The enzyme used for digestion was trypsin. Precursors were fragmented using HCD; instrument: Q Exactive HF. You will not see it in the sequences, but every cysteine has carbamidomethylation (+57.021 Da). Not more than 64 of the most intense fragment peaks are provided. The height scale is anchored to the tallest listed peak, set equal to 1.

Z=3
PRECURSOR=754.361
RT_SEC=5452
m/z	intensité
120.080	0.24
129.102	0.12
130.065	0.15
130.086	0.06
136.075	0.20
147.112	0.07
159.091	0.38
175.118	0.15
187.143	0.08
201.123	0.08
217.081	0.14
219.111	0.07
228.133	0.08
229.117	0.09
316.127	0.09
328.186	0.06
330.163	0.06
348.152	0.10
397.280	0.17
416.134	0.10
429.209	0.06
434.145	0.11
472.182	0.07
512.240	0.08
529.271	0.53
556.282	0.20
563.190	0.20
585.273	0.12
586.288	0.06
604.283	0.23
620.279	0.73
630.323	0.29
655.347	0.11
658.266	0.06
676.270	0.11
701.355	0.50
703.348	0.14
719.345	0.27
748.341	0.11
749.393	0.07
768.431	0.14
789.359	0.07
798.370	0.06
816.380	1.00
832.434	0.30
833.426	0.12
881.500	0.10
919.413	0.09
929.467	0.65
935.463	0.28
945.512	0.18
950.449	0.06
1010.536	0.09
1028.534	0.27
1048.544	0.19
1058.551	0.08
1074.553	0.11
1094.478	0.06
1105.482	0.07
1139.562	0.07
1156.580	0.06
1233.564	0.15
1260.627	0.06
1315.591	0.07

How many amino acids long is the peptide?
Peptide length = 20 residues.

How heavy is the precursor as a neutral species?
Evaluating 3 × (m/z − 1.00728) gives 2260.061 Da.

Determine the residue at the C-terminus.
Arginine, symbol R.

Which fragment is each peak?
y1	175.118
y4	529.271
y5	630.323
y6	701.355
y7	816.380
y8	929.467
y9	1028.534
y10	1156.580
b2	217.081
b3	330.163
b7	748.341
b9	919.413
b10	1105.482
b11	1233.564
y4-NH3	512.240
y7-H2O	798.370
y9-H2O	1010.536
y10-NH3	1139.562
b12-NH3	1315.591
DL-CO internal	201.123
QV internal	228.133
DL internal	229.117
VLD internal	328.186
imm. Y	136.075
imm. W	159.091

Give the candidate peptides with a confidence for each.
TDLGPTYNGWQVLDATPQER (90%)
Probably co-isolated: CSWEILVPSM[Oxidation]NR, 2+, precursor 754.36. Ions: b3 434.145, b4 563.190, y5 620.279, b5 676.270, y6 719.345, b6 789.359, y7 832.434, y8 945.512, y9 1074.553, y10 1260.627